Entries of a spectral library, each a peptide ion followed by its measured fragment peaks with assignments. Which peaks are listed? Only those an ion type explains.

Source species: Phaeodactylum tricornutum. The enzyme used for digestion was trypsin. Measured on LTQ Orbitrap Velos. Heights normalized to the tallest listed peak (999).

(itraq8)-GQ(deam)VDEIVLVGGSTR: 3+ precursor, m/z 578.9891
102.054	82	immonium E
129.103	94	int. VG-CO
157.096	53	int. VG
158.092	84	y1-NH3
175.118	178	y1
245.075	88	int. DE
420.217	128	y4
477.238	722	y5
491.270	190	b2
576.307	442	y6
590.341	116	b3
689.395	475	y7
705.366	333	b4
788.457	242	y8
834.407	999	b5
919.500	72	a6
947.495	518	b6
1046.562	205	b7
Conf.: 98%